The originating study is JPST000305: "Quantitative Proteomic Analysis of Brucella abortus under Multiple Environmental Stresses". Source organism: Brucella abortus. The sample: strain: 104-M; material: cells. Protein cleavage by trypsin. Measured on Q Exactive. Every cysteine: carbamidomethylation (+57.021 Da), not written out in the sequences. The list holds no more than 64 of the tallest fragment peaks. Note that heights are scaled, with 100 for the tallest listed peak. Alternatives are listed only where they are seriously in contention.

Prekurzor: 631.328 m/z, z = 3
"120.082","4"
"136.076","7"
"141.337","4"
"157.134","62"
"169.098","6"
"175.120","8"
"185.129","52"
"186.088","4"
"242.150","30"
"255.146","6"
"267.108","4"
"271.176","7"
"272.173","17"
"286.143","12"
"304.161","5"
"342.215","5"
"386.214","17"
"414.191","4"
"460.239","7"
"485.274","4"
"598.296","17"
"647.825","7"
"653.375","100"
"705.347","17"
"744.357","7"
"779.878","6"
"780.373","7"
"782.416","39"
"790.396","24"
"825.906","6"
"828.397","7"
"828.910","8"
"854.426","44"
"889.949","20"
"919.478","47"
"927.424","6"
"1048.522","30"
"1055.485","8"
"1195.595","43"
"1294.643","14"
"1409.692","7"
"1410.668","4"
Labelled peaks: 120.082 is imm(F); 157.134 is a2+; 169.098 is internal PA; 175.120 is y1+; 185.129 is b2+; 186.088 is internal GAG; 242.150 is b3+; 255.146 is y2-NH3+; 267.108 is internal EH; 272.173 is y2+; 286.143 is internal GLD; 386.214 is y3+; 460.239 is y8++; 598.296 is y10++; 647.825 is y11++; 653.375 is y6+; 705.347 is y12++; 782.416 is y7+; 790.396 is y14++; 825.906 is y15++; 854.426 is y16++; 889.949 is y17++; 919.478 is y8+; 1048.522 is y9+; 1195.595 is y10+; 1294.643 is y11+; 1409.692 is y12+
Sequence: LAGAGLDVFEHEPAVNPR
Conf.: confident, 99%
Also possible: none close
Mods: none; Elemental formula: C84H130N24O26; Calculated mass: 1890.9588 Da; Matched intensity: 88%; Bond coverage: 14 of 17; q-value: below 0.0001; Protein: D-isomer specific 2-hydroxyacid dehydrogenases family protein (BruAb1_2150, Q57A89); Taxon: Brucella abortus; Neutral mass: 1890.962 Da; Residues whose order the peaks leave open: G5-L6, P13-V15